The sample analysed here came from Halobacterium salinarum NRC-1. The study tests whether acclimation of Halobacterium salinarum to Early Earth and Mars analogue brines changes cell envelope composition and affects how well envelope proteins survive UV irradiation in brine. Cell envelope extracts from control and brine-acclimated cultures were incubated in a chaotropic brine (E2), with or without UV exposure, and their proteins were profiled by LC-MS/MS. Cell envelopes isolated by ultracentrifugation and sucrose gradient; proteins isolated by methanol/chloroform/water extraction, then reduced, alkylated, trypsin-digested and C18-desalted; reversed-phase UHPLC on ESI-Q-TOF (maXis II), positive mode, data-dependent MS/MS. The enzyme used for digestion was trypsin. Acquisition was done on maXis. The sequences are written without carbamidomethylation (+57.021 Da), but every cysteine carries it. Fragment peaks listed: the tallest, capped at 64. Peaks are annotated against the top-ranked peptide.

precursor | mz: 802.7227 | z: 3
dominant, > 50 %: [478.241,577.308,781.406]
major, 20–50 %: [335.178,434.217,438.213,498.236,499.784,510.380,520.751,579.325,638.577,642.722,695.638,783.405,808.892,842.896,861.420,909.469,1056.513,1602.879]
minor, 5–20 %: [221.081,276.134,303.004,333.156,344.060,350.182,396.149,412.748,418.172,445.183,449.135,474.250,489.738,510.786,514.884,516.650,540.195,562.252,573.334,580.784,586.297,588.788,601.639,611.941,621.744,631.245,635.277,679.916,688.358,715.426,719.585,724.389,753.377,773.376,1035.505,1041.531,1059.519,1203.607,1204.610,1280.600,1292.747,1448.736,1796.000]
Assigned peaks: 478.241 is y4 | 577.308 is y5 | 724.389 is y6 | 781.406 is y7 | 909.469 is y8 | 1056.513 is y9 | 773.376 is y14^2+ | 808.892 is y15^2+ | 276.134 is b2 | 333.156 is b3 | 861.420 is b8 | 1059.519 is b10 | 586.297 is b6-H2O | 1041.531 is b10-H2O
Proposed sequence: FQGTLGWAPTYGAFQGFVTAMR - 99%
Modified residues: none
Precursor error: -6.8 ppm
Explained intensity: 33%
Order not fixed by the main ion series: F1-Q2, T4-W7, P9-T10, Y11-A13, T19-R22